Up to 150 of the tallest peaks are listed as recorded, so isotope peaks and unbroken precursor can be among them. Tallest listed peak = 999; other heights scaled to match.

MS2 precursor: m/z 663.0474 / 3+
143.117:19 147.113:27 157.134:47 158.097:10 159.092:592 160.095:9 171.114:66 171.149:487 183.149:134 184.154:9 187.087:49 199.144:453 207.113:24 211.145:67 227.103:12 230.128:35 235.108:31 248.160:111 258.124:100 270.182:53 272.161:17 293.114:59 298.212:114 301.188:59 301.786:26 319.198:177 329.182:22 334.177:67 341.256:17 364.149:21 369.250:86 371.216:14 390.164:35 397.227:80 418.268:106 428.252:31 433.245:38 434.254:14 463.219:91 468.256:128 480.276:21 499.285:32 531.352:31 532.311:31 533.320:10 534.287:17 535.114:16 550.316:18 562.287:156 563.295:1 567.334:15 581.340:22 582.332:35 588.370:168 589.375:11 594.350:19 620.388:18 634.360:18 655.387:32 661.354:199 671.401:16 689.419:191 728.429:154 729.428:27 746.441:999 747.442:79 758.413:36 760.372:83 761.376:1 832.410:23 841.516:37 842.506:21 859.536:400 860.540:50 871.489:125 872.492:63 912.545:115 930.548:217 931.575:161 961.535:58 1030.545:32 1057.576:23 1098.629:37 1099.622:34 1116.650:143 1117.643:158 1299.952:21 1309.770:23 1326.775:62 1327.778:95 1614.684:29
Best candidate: VVVAYEPIWAIGTGLVATK, 0.99
Mods: none
Backbone bonds with an ion: 17 of 18
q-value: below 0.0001
Measured neutral mass: 1986.120 Da
Order not shown by the fragments: none
Interpreted peaks: 143.12 is int(VA-CO); 147.11 is y1; 159.09 is imm W; 160.10 is imm W 13C; 171.11 is int(VA); 171.15 is a2; 183.15 is int(PI-CO); 184.15 is int(PI-CO) 13C; 199.14 is b2; 207.11 is int(AY-CO); 211.15 is int(PI); 227.10 is int(EP); 230.13 is int(WA-CO); 235.11 is int(AY); 248.16 is y2; 258.12 is int(WA); 270.18 is int(VVA); 272.16 is int(IGT); 293.11 is int(YE); 298.21 is b3; 301.19 is y3-H2O; 319.20 is y3; 329.18 is int(IGTG); 334.18 is int(VAY); 341.26 is a4; 364.15 is int(AYE); 369.25 is b4; 390.16 is int(YEP); 397.23 is int(PIW); 418.27 is y4; 433.25 is int(VVAY); 463.22 is int(VAYE); 531.35 is y5; 532.31 is b5; 550.32 is y11-NH3++; 581.34 is int(PIWAI); 588.37 is y6; 589.38 is y6 13C; 655.39 is y13-NH3++; 661.35 is b6; 671.40 is y7-H2O; 689.42 is y7; 728.43 is y8-H2O; 729.43 is y8-H2O 13C; 746.44 is y8; 747.44 is y8 13C; 758.41 is b7; 841.52 is y9-H2O; 842.51 is y9-NH3; 859.54 is y9; 860.54 is y9 13C; 871.49 is b8; 872.49 is b8 13C; 912.55 is y10-H2O; 930.55 is y10; 1057.58 is b9; 1098.63 is y11-H2O; 1099.62 is y11-H2O 13C; 1116.65 is y11; 1309.77 is y13-NH3; 1326.78 is y13; 1327.78 is y13 13C

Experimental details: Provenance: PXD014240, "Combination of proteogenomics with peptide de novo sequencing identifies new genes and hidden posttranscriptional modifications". Organism: Sordaria macrospora. Protein digestion was performed with trypsin.